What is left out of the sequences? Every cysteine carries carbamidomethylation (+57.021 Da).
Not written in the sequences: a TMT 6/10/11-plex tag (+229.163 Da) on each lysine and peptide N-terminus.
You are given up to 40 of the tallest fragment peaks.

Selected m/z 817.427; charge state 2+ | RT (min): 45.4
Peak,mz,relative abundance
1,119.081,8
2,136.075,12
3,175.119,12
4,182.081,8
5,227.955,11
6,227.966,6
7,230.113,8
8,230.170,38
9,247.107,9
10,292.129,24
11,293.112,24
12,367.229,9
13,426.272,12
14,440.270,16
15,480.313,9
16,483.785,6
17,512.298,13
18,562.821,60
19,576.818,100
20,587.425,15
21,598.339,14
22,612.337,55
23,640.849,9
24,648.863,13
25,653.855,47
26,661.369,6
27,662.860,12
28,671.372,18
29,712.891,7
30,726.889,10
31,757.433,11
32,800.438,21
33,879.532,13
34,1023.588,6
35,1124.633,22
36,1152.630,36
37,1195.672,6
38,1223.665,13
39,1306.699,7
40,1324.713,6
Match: KYESGEATQY
How sure: 99%
Backbone bonds with an ion: 7 of 9; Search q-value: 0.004; Order not shown by the fragments: Y2-E3, S4-G5
Labelled peaks: 136.075 = imm. Y, 182.081 = y1, 230.113 = internal-TQ, 230.170 = tag ion, 292.129 = y2-H2O, 293.112 = y2-NH3, 512.298 = b5(2+), 576.818 = b6(2+), 587.425 = b1, 612.337 = b7(2+), 653.855 = b8-H2O(2+), 662.860 = b8(2+), 726.889 = b9(2+), 879.532 = b3, 1023.588 = b5, 1124.633 = a6, 1152.630 = b6, 1195.672 = a7, 1223.665 = b7, 1306.699 = b8-H2O, 1324.713 = b8

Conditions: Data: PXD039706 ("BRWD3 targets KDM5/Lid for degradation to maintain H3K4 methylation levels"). The sample comes from Drosophila melanogaster. Sample conditions: material: embryos; time: 18-24 h after egg laying; extract: anti-HA immunoprecipitation; mixed conditions: BRWD3-HA IP and Oregon-R control IP, 3 replicates each. Enzymatic digestion was performed using trypsin. These are HCD spectra acquired on Orbitrap Fusion.